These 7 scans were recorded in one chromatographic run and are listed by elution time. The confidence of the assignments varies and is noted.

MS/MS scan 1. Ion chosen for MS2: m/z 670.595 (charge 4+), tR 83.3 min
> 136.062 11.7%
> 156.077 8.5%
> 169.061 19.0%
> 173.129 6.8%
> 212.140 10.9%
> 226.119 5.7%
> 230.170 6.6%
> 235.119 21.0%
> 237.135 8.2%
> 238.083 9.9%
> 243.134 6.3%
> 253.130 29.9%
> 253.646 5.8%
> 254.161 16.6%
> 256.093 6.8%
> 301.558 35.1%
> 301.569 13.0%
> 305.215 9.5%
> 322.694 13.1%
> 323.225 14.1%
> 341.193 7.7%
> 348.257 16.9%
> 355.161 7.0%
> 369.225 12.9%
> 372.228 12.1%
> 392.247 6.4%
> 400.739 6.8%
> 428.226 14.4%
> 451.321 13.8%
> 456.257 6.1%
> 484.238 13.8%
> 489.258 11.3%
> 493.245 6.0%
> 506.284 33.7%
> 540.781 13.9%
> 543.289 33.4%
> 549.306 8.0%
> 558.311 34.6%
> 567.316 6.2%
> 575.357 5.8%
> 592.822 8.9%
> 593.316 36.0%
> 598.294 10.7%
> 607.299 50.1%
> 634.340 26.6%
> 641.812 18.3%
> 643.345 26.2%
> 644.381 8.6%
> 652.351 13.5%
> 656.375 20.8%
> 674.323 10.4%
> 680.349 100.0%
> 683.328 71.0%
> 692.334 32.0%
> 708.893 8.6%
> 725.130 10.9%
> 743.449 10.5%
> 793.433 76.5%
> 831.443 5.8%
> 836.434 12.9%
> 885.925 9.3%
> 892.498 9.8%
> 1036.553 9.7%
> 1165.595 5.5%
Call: [TMTpro]-RNS[Phospho]VGSLDSTIEGSVISSPRPH
Estimated probability: 0.99
Modified residues: a TMTpro tag on the N-terminus and phosphorylation on S3
Explained intensity: 59%
From protein: IQ motif and SEC7 domain-containing protein 2 (Iqsec2, Q5DU25)
Protein's organism: Mus musculus
Stretches of unproven order: R1-N2, S3-S6, L7-D8, S9-I11, G13-S14, P19-R20
Peak annotations:
> 136.062 11.7% "?"
> 156.077 8.5% "y1+"
> 169.061 19.0% "?"
> 173.129 6.8% "?"
> 212.140 10.9% "?"
> 226.119 5.7% "?"
> 230.170 6.6% "?"
> 235.119 21.0% "y2-H2O+"
> 237.135 8.2% "?"
> 238.083 9.9% "?"
> 243.134 6.3% "internal-IE"
> 253.130 29.9% "y2+"
> 253.646 5.8% "y4++"
> 254.161 16.6% "internal-PR"
> 256.093 6.8% "?"
> 301.558 35.1% "?"
> 301.569 13.0% "?"
> 305.215 9.5% "tag ion"
> 322.694 13.1% "b3-H3PO4++"
> 323.225 14.1% "?"
> 341.193 7.7% "internal-SPR"
> 348.257 16.9% "?"
> 355.161 7.0% "?"
> 369.225 12.9% "?"
> 372.228 12.1% "b4-H3PO4++"
> 392.247 6.4% "?"
> 400.739 6.8% "b5-H3PO4++"
> 428.226 14.4% "internal-SSPR"
> 451.321 13.8% "?"
> 456.257 6.1% "?"
> 484.238 13.8% "b6-H2O++"
> 489.258 11.3% "y4-NH3+"
> 493.245 6.0% "b6++"
> 506.284 33.7% "y4+"
> 540.781 13.9% "b7-H2O++"
> 543.289 33.4% "?"
> 549.306 8.0% "?"
> 558.311 34.6% "b8-H3PO4++"
> 567.316 6.2% "?"
> 575.357 5.8% "b2+"
> 592.822 8.9% "?"
> 593.316 36.0% "y5+"
> 598.294 10.7% "b8-H2O++"
> 607.299 50.1% "b8++"
> 634.340 26.6% "?"
> 641.812 18.3% "b9-H2O++"
> 643.345 26.2% "?"
> 644.381 8.6% "b3-H3PO4+"
> 652.351 13.5% "b10-H3PO4++"
> 656.375 20.8% "?"
> 674.323 10.4% "?"
> 680.349 100.0% "y6+"
> 683.328 71.0% "?"
> 692.334 32.0% "b10-H2O++"
> 708.893 8.6% "b11-H3PO4++"
> 725.130 10.9% "?"
> 743.449 10.5% "b4-H3PO4+"
> 793.433 76.5% "y7+"
> 831.443 5.8% "?"
> 836.434 12.9% "?"
> 885.925 9.3% "?"
> 892.498 9.8% "y8+"
> 1036.553 9.7% "y10+"
> 1165.595 5.5% "y11+"

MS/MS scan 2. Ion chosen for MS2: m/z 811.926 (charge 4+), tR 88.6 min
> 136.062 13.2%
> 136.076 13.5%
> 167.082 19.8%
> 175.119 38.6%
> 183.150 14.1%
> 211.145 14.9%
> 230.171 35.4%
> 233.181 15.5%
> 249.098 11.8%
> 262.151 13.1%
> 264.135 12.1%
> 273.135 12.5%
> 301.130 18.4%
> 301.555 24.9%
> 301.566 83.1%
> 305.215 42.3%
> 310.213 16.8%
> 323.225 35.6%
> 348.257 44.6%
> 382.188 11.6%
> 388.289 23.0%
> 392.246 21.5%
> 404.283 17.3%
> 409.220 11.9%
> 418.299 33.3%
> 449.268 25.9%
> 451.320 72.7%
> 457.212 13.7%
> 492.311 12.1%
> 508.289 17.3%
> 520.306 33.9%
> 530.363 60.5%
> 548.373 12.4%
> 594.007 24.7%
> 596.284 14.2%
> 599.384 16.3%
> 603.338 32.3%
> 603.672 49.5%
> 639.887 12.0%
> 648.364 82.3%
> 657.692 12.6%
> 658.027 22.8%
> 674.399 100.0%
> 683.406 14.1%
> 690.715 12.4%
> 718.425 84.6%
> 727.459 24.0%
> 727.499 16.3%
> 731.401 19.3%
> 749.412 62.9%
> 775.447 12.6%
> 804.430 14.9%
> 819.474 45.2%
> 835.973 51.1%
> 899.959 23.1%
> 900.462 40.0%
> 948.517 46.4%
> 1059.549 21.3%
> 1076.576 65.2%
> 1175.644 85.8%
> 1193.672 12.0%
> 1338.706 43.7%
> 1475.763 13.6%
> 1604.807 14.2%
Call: [TMTpro]-SGAQTPK[TMTpro]S[Phospho]PPEHYVQETPLVFSR via the M+1 peak
Estimated probability: 0.99
Modified residues: a TMTpro tag on the N-terminus, a TMTpro tag on K7 and phosphorylation on S8
Explained intensity: 61%
From protein: Adenomatous polyposis coli protein (Apc, Q61315)
Protein's organism: Mus musculus
Stretches of unproven order: P6-K7, P18-L19
Peak annotations:
> 136.062 13.2% "?"
> 136.076 13.5% "immonium Y"
> 167.082 19.8% "?"
> 175.119 38.6% "y1+"
> 183.150 14.1% "internal-PL-CO"
> 211.145 14.9% "internal-PL"
> 230.171 35.4% "?"
> 233.181 15.5% "?"
> 249.098 11.8% "?"
> 262.151 13.1% "y2+"
> 264.135 12.1% "?"
> 273.135 12.5% "internal-HY-CO"
> 301.130 18.4% "internal-HY"
> 301.555 24.9% "?"
> 301.566 83.1% "?"
> 305.215 42.3% "tag ion"
> 310.213 16.8% "internal-PLV"
> 323.225 35.6% "?"
> 348.257 44.6% "?"
> 382.188 11.6% "?"
> 388.289 23.0% "?"
> 392.246 21.5% "b1+"
> 404.283 17.3% "?"
> 409.220 11.9% "y3+"
> 418.299 33.3% "?"
> 449.268 25.9% "b2+"
> 451.320 72.7% "?"
> 457.212 13.7% "?"
> 492.311 12.1% "a3+"
> 508.289 17.3% "y4+"
> 520.306 33.9% "b3+"
> 530.363 60.5% "internal-PK[TMTpro]"
> 548.373 12.4% "?"
> 594.007 24.7% "?"
> 596.284 14.2% "?"
> 599.384 16.3% "?"
> 603.338 32.3% "?"
> 603.672 49.5% "?"
> 639.887 12.0% "b7++"
> 648.364 82.3% "b4+"
> 657.692 12.6% "?"
> 658.027 22.8% "?"
> 674.399 100.0% "b8-H3PO4++"
> 683.406 14.1% "?"
> 690.715 12.4% "?"
> 718.425 84.6% "y6+"
> 727.459 24.0% "?"
> 727.499 16.3% "?"
> 731.401 19.3% "b5-H2O+"
> 749.412 62.9% "b5+"
> 775.447 12.6% "?"
> 804.430 14.9% "?"
> 819.474 45.2% "y7+"
> 835.973 51.1% "b11-H3PO4++"
> 899.959 23.1% "y15++"
> 900.462 40.0% "y15++ 13C"
> 948.517 46.4% "y8+"
> 1059.549 21.3% "y9-NH3+"
> 1076.576 65.2% "y9+"
> 1175.644 85.8% "y10+"
> 1193.672 12.0% "?"
> 1338.706 43.7% "y11+"
> 1475.763 13.6% "y12+"
> 1604.807 14.2% "y13+"

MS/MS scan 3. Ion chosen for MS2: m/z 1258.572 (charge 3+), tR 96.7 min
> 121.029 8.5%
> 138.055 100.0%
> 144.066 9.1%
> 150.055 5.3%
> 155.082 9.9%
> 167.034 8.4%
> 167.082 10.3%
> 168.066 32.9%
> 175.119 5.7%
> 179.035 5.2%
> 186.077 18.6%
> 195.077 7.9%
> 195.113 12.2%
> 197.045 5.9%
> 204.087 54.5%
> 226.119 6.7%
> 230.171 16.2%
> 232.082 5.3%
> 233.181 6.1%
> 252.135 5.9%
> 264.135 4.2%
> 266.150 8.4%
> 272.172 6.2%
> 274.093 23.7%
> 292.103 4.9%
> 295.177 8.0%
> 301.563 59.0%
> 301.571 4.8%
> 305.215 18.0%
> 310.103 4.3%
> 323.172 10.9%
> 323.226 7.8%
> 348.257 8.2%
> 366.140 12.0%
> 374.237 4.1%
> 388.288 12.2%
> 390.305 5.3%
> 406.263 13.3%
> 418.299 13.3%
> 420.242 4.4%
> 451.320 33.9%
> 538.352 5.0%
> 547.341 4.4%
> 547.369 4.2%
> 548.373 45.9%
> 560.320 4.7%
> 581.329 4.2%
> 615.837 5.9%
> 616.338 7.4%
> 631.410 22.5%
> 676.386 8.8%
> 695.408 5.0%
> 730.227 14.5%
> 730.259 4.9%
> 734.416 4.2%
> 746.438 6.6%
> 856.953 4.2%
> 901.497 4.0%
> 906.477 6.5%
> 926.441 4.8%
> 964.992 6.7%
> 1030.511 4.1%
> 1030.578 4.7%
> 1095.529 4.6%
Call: [TMTpro]-LEETEVRS[Phospho]VAS[Phospho]N[Deamidated]QSEMEYSSLQDM[Oxidation]PK[TMTpro] via the M+1 peak
Estimated probability: 0.10
Other candidates: [TMTpro]-LEETEVRS[Phospho]VAS[Phospho]NQSEMEYSSLQDM[Oxidation]PK[TMTpro] via the M+2 peak 0.10; [TMTpro]-LEETEVRS[Phospho]VASNQSEMEYS[Phospho]SLQDM[Oxidation]PK[TMTpro] via the M+2 peak 0.10; [TMTpro]-LEETEVRS[Phospho]VASNQS[Phospho]EMEYSSLQDM[Oxidation]PK[TMTpro] via the M+2 peak 0.10
Peak annotations (best match):
> 121.029 8.5% "?"
> 138.055 100.0% "?"
> 144.066 9.1% "?"
> 150.055 5.3% "?"
> 155.082 9.9% "?"
> 167.034 8.4% "?"
> 167.082 10.3% "?"
> 168.066 32.9% "?"
> 175.119 5.7% "?"
> 179.035 5.2% "?"
> 186.077 18.6% "?"
> 195.077 7.9% "?"
> 195.113 12.2% "?"
> 197.045 5.9% "?"
> 204.087 54.5% "?"
> 226.119 6.7% "?"
> 230.171 16.2% "?"
> 232.082 5.3% "?"
> 233.181 6.1% "?"
> 252.135 5.9% "?"
> 264.135 4.2% "?"
> 266.150 8.4% "?"
> 272.172 6.2% "?"
> 274.093 23.7% "?"
> 292.103 4.9% "?"
> 295.177 8.0% "?"
> 301.563 59.0% "?"
> 301.571 4.8% "?"
> 305.215 18.0% "tag ion"
> 310.103 4.3% "?"
> 323.172 10.9% "?"
> 323.226 7.8% "?"
> 348.257 8.2% "?"
> 366.140 12.0% "?"
> 374.237 4.1% "?"
> 388.288 12.2% "?"
> 390.305 5.3% "a1+"
> 406.263 13.3% "?"
> 418.299 13.3% "b1+"
> 420.242 4.4% "?"
> 451.320 33.9% "y1+"
> 538.352 5.0% "?"
> 547.341 4.4% "b2+"
> 547.369 4.2% "?"
> 548.373 45.9% "y2+"
> 560.320 4.7% "?"
> 581.329 4.2% "b7++"
> 615.837 5.9% "b8-H3PO4++"
> 616.338 7.4% "b8-H3PO4++ 13C"
> 631.410 22.5% "y3-CH4SO+"
> 676.386 8.8% "b3+"
> 695.408 5.0% "y3+"
> 730.227 14.5% "?"
> 730.259 4.9% "?"
> 734.416 4.2% "?"
> 746.438 6.6% "y4-CH4SO+"
> 856.953 4.2% "?"
> 901.497 4.0% "?"
> 906.477 6.5% "b5+"
> 926.441 4.8% "?"
> 964.992 6.7% "?"
> 1030.511 4.1% "?"
> 1030.578 4.7% "?"
> 1095.529 4.6% "?"

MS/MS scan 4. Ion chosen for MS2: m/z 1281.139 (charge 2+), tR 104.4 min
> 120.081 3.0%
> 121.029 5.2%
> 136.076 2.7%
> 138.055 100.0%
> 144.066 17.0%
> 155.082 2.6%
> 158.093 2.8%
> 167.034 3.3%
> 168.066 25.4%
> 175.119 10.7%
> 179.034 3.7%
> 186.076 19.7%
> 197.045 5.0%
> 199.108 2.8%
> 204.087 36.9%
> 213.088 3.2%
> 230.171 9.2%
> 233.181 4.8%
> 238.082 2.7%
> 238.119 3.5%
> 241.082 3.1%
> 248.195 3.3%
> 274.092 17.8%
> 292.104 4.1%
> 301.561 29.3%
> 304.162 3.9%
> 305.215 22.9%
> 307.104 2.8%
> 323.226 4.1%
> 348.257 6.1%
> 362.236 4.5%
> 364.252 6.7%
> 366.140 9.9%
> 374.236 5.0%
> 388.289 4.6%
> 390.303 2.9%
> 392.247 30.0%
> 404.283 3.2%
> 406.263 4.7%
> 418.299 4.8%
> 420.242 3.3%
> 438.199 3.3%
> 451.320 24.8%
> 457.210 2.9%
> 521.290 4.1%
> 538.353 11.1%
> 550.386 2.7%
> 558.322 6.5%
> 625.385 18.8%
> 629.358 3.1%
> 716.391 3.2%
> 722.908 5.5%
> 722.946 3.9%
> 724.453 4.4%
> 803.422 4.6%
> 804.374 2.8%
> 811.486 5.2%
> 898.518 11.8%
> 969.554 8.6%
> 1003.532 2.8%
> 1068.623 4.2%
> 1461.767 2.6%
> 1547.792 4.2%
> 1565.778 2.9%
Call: [TMTpro]-SPS[Phospho]ASSLSSMSSVASSVSSK[TMTpro]
Estimated probability: 0.55
Other candidates: [TMTpro]-SPSAS[Phospho]SLSSMSSVASSVSSK[TMTpro] 0.15; [TMTpro]-S[Phospho]PSASSLSSMSSVASSVSSK[TMTpro] 0.15; [TMTpro]-SPSASS[Phospho]LSSMSSVASSVSSK[TMTpro] 0.10
The peaks do not settle the modification site.
From protein: CAP-Gly domain-containing linker protein 1 (Clip1, Q922J3)
Protein's organism: Mus musculus
Peak annotations (best match):
> 120.081 3.0% "?"
> 121.029 5.2% "?"
> 136.076 2.7% "?"
> 138.055 100.0% "?"
> 144.066 17.0% "?"
> 155.082 2.6% "?"
> 158.093 2.8% "?"
> 167.034 3.3% "?"
> 168.066 25.4% "?"
> 175.119 10.7% "?"
> 179.034 3.7% "?"
> 186.076 19.7% "?"
> 197.045 5.0% "?"
> 199.108 2.8% "?"
> 204.087 36.9% "?"
> 213.088 3.2% "?"
> 230.171 9.2% "?"
> 233.181 4.8% "?"
> 238.082 2.7% "?"
> 238.119 3.5% "?"
> 241.082 3.1% "?"
> 248.195 3.3% "?"
> 274.092 17.8% "?"
> 292.104 4.1% "?"
> 301.561 29.3% "?"
> 304.162 3.9% "?"
> 305.215 22.9% "tag ion"
> 307.104 2.8% "?"
> 323.226 4.1% "?"
> 348.257 6.1% "?"
> 362.236 4.5% "?"
> 364.252 6.7% "a1+"
> 366.140 9.9% "?"
> 374.236 5.0% "?"
> 388.289 4.6% "?"
> 390.303 2.9% "?"
> 392.247 30.0% "b1+"
> 404.283 3.2% "?"
> 406.263 4.7% "?"
> 418.299 4.8% "?"
> 420.242 3.3% "?"
> 438.199 3.3% "?"
> 451.320 24.8% "y1+"
> 457.210 2.9% "?"
> 521.290 4.1% "?"
> 538.353 11.1% "y2+"
> 550.386 2.7% "?"
> 558.322 6.5% "b3-H3PO4+"
> 625.385 18.8% "y3+"
> 629.358 3.1% "b4-H3PO4+"
> 716.391 3.2% "b5-H3PO4+"
> 722.908 5.5% "?"
> 722.946 3.9% "?"
> 724.453 4.4% "y4+"
> 803.422 4.6% "b6-H3PO4+"
> 804.374 2.8% "?"
> 811.486 5.2% "y5+"
> 898.518 11.8% "y6+"
> 969.554 8.6% "y7+"
> 1003.532 2.8% "b8-H3PO4+"
> 1068.623 4.2% "y8+"
> 1461.767 2.6% "?"
> 1547.792 4.2% "y13+"
> 1565.778 2.9% "b14-H3PO4+"

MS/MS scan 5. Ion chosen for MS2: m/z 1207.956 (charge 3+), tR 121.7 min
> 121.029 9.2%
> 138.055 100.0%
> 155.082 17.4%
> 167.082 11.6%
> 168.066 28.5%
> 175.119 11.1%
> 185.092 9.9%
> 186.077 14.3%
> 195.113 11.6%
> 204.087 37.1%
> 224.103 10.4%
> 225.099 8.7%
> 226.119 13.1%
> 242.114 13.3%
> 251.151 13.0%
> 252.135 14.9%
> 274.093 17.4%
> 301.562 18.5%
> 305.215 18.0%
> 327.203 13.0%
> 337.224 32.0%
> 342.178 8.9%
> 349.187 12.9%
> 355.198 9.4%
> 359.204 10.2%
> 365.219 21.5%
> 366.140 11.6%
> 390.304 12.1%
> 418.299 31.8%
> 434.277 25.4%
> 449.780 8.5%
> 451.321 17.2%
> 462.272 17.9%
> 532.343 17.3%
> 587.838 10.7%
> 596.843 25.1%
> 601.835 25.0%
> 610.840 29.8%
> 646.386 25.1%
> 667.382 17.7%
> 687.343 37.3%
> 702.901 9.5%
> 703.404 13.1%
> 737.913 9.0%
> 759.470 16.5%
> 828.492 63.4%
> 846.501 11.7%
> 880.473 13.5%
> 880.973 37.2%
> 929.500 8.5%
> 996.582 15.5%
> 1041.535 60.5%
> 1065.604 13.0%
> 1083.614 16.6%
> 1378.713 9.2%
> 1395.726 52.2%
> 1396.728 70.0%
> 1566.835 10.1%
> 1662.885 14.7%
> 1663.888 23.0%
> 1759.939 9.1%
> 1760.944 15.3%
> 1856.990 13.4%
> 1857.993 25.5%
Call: [TMTpro]-LNNLS[Phospho]PASHLASSSPPPGLPSGLPSGLPSGSPSR via the M+2 peak
Estimated probability: 0.85
Other candidates: [TMTpro]-LNNLSPAS[Phospho]HLASSSPPPGLPSGLPSGLPSGSPSR via the M+2 peak 0.15
The peaks do not settle the modification site.
Modified residues: a TMTpro tag on the N-terminus and phosphorylation on S5
Explained intensity: 59%
From protein: SRC kinase signaling inhibitor 1 (Srcin1, Q9QWI6)
Protein's organism: Mus musculus
Stretches of unproven order: S5-S14, P17-L19, P20-L23, P24-L27, P28-S29, G30-S31, P32-S33
Peak annotations (best match):
> 121.029 9.2% "?"
> 138.055 100.0% "?"
> 155.082 17.4% "?"
> 167.082 11.6% "?"
> 168.066 28.5% "?"
> 175.119 11.1% "y1+"
> 185.092 9.9% "?"
> 186.077 14.3% "?"
> 195.113 11.6% "?"
> 204.087 37.1% "?"
> 224.103 10.4% "internal-PSG-H2O"
> 225.099 8.7% "?"
> 226.119 13.1% "?"
> 242.114 13.3% "internal-PSG"
> 251.151 13.0% "?"
> 252.135 14.9% "y5++"
> 274.093 17.4% "?"
> 301.562 18.5% "?"
> 305.215 18.0% "tag ion"
> 327.203 13.0% "?"
> 337.224 32.0% "?"
> 342.178 8.9% "y3-NH3+"
> 349.187 12.9% "internal-PPPG"
> 355.198 9.4% "internal-GLPS"
> 359.204 10.2% "y3+"
> 365.219 21.5% "internal-PPGL"
> 366.140 11.6% "?"
> 390.304 12.1% "a1+"
> 418.299 31.8% "b1+"
> 434.277 25.4% "?"
> 449.780 8.5% "?"
> 451.321 17.2% "?"
> 462.272 17.9% "internal-PPPGL"
> 532.343 17.3% "b2+"
> 587.838 10.7% "?"
> 596.843 25.1% "?"
> 601.835 25.0% "?"
> 610.840 29.8% "b9-H3PO4++"
> 646.386 25.1% "b3+"
> 667.382 17.7% "b10-H3PO4++"
> 687.343 37.3% "y7+"
> 702.901 9.5% "b11-H3PO4++"
> 703.404 13.1% "b11-H3PO4++ 13C"
> 737.913 9.0% "?"
> 759.470 16.5% "b4+"
> 828.492 63.4% "b5-H3PO4+"
> 846.501 11.7% "?"
> 880.473 13.5% "y19++"
> 880.973 37.2% "y19++ 13C"
> 929.500 8.5% "?"
> 996.582 15.5% "b7-H3PO4+"
> 1041.535 60.5% "y11+"
> 1065.604 13.0% "?"
> 1083.614 16.6% "b8-H3PO4+"
> 1378.713 9.2% "?"
> 1395.726 52.2% "y15+"
> 1396.728 70.0% "y15+ 13C"
> 1566.835 10.1% "?"
> 1662.885 14.7% "y18+"
> 1663.888 23.0% "y18+ 13C"
> 1759.939 9.1% "y19+"
> 1760.944 15.3% "y19+ 13C"
> 1856.990 13.4% "y20+"
> 1857.993 25.5% "y20+ 13C"

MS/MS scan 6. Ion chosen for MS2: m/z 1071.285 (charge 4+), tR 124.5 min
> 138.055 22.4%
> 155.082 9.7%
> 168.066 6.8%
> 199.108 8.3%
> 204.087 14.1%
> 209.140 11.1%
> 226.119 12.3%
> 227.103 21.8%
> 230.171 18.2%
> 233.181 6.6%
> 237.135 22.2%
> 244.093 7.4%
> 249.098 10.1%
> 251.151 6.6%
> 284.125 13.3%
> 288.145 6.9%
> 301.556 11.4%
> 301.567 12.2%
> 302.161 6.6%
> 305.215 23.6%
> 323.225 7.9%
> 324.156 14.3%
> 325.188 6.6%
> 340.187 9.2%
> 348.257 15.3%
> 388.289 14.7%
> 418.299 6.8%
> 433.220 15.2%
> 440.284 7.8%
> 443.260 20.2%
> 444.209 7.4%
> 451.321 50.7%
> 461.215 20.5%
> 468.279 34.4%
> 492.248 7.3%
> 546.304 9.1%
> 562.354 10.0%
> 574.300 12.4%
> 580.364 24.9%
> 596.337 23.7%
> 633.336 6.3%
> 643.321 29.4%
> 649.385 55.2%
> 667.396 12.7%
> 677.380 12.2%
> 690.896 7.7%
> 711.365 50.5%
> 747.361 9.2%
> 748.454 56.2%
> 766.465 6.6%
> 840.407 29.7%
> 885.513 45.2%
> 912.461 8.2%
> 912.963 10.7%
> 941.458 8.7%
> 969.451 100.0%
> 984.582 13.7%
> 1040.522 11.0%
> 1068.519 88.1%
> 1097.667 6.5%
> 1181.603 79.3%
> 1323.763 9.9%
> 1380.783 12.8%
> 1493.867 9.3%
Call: [TMTpro]-YQDEEVLPPEHIS[Phospho]PQVTNEVLGPELVHVS[Phospho]EK[TMTpro] via the M+2 peak
Estimated probability: 0.90
Other candidates: [TMTpro]-YQDEEVLPPEHIS[Phospho]PQVTN[Deamidated]EVLGPELVHVS[Phospho]EK[TMTpro] via the M+1 peak 0.05
Deamidation and a 13C precursor both add about 1 Da.
Modified residues: a TMTpro tag on the N-terminus, phosphorylation on S13, phosphorylation on S29 and a TMTpro tag on K31
Explained intensity: 80%
From protein: Disks large homolog 1 (Dlg1, Q811D0)
Protein's organism: Mus musculus
Stretches of unproven order: P8-V26, H27-V28
Peak annotations (best match):
> 138.055 22.4% "?"
> 155.082 9.7% "internal-GP"
> 168.066 6.8% "?"
> 199.108 8.3% "internal-PE-CO"
> 204.087 14.1% "?"
> 209.140 11.1% "internal-VH-CO"
> 226.119 12.3% "internal-PQ"
> 227.103 21.8% "internal-PE"
> 230.171 18.2% "?"
> 233.181 6.6% "?"
> 237.135 22.2% "internal-VH"
> 244.093 7.4% "internal-QD"
> 249.098 10.1% "?"
> 251.151 6.6% "internal-HI"
> 284.125 13.3% "internal-GPE"
> 288.145 6.9% "?"
> 301.556 11.4% "?"
> 301.567 12.2% "?"
> 302.161 6.6% "?"
> 305.215 23.6% "tag ion"
> 323.225 7.9% "?"
> 324.156 14.3% "internal-PPE"
> 325.188 6.6% "internal-PQV"
> 340.187 9.2% "internal-PEL"
> 348.257 15.3% "?"
> 388.289 14.7% "?"
> 418.299 6.8% "?"
> 433.220 15.2% "?"
> 440.284 7.8% "a1+"
> 443.260 20.2% "y5-H3PO4++"
> 444.209 7.4% "internal-VTNE"
> 451.321 50.7% "y1+"
> 461.215 20.5% "internal-PPEH"
> 468.279 34.4% "b1+"
> 492.248 7.3% "y5++"
> 546.304 9.1% "?"
> 562.354 10.0% "y2-H2O+"
> 574.300 12.4% "internal-PPEHI"
> 580.364 24.9% "y2+"
> 596.337 23.7% "b2+"
> 633.336 6.3% "?"
> 643.321 29.4% "?"
> 649.385 55.2% "y3-H3PO4+"
> 667.396 12.7% "?"
> 677.380 12.2% "?"
> 690.896 7.7% "y10-H3PO4++"
> 711.365 50.5% "b3+"
> 747.361 9.2% "y3+"
> 748.454 56.2% "y4-H3PO4+"
> 766.465 6.6% "?"
> 840.407 29.7% "b4+"
> 885.513 45.2% "y5-H3PO4+"
> 912.461 8.2% "b13-H3PO4++"
> 912.963 10.7% "b13-H3PO4++ 13C"
> 941.458 8.7% "a5+"
> 969.451 100.0% "b5+"
> 984.582 13.7% "y6-H3PO4+"
> 1040.522 11.0% "a6+"
> 1068.519 88.1% "b6+"
> 1097.667 6.5% "y7-H3PO4+"
> 1181.603 79.3% "b7+"
> 1323.763 9.9% "y9-H3PO4+"
> 1380.783 12.8% "y10-H3PO4+"
> 1493.867 9.3% "y11-H3PO4+"

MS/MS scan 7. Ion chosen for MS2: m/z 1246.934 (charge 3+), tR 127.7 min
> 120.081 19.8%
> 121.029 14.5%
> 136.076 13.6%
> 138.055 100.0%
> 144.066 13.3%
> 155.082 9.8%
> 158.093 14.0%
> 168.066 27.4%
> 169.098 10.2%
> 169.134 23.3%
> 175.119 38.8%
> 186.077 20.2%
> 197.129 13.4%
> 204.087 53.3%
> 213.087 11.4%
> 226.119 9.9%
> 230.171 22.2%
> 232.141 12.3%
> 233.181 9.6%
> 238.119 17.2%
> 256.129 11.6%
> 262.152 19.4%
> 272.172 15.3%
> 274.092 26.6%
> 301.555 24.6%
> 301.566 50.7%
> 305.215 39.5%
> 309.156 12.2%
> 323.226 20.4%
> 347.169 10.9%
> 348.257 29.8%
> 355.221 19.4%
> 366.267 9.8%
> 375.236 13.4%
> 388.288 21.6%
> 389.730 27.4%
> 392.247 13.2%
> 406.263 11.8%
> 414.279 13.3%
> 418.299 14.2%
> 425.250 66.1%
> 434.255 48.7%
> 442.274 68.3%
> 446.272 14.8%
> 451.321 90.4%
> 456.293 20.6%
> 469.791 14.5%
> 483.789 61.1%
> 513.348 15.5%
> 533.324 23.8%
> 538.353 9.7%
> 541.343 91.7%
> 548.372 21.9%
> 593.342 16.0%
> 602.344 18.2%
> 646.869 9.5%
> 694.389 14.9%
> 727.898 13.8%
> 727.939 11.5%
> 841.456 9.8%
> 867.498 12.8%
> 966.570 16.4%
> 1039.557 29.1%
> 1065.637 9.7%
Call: [TMTpro]-HVPASAVVSS[Phospho]AMNSAPVLGTSPSS[Phospho]PTFTFALSR via the M+1 peak
Estimated probability: 0.20
Other candidates: [TMTpro]-HVPASAVVS[Phospho]SAMNSAPVLGTSPSS[Phospho]PTFTFALSR via the M+1 peak 0.15; [TMTpro]-HVPASAVVSS[Phospho]AMNSAPVLGTS[Phospho]PSSPTFTFALSR via the M+1 peak 0.10; [TMTpro]-HVPASAVVS[Phospho]SAMNSAPVLGTS[Phospho]PSSPTFTFALSR via the M+1 peak 0.10
The peaks do not settle the modification site.
Peak annotations (best match):
> 120.081 19.8% "immonium F"
> 121.029 14.5% "?"
> 136.076 13.6% "?"
> 138.055 100.0% "?"
> 144.066 13.3% "?"
> 155.082 9.8% "?"
> 158.093 14.0% "y1-NH3+"
> 168.066 27.4% "?"
> 169.098 10.2% "internal-PA"
> 169.134 23.3% "internal-VP-CO"
> 175.119 38.8% "y1+"
> 186.077 20.2% "?"
> 197.129 13.4% "internal-VP"
> 204.087 53.3% "?"
> 213.087 11.4% "?"
> 226.119 9.9% "?"
> 230.171 22.2% "?"
> 232.141 12.3% "?"
> 233.181 9.6% "?"
> 238.119 17.2% "internal-PAS-H2O"
> 256.129 11.6% "internal-PAS"
> 262.152 19.4% "y2+"
> 272.172 15.3% "?"
> 274.092 26.6% "?"
> 301.555 24.6% "?"
> 301.566 50.7% "?"
> 305.215 39.5% "tag ion"
> 309.156 12.2% "?"
> 323.226 20.4% "?"
> 347.169 10.9% "?"
> 348.257 29.8% "?"
> 355.221 19.4% "b4++"
> 366.267 9.8% "?"
> 375.236 13.4% "y3+"
> 388.288 21.6% "?"
> 389.730 27.4% "b5-H2O++"
> 392.247 13.2% "?"
> 406.263 11.8% "?"
> 414.279 13.3% "a1+"
> 418.299 14.2% "?"
> 425.250 66.1% "b6-H2O++"
> 434.255 48.7% "b6++"
> 442.274 68.3% "b1+"
> 446.272 14.8% "y4+"
> 451.321 90.4% "?"
> 456.293 20.6% "?"
> 469.791 14.5% "?"
> 483.789 61.1% "b7++"
> 513.348 15.5% "a2+"
> 533.324 23.8% "b8++"
> 538.353 9.7% "?"
> 541.343 91.7% "b2+"
> 548.372 21.9% "?"
> 593.342 16.0% "y5+"
> 602.344 18.2% "?"
> 646.869 9.5% "b11-H3PO4++"
> 694.389 14.9% "y6+"
> 727.898 13.8% "?"
> 727.939 11.5% "?"
> 841.456 9.8% "y7+"
> 867.498 12.8% "b6+"
> 966.570 16.4% "b7+"
> 1039.557 29.1% "y9+"
> 1065.637 9.7% "b8+"

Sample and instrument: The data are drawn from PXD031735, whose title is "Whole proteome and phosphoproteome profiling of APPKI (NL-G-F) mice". The material is from Mus musculus. Digestion of the proteins employed trypsin. Peptides were fragmented with HCD and the spectra were recorded on Q Exactive HF.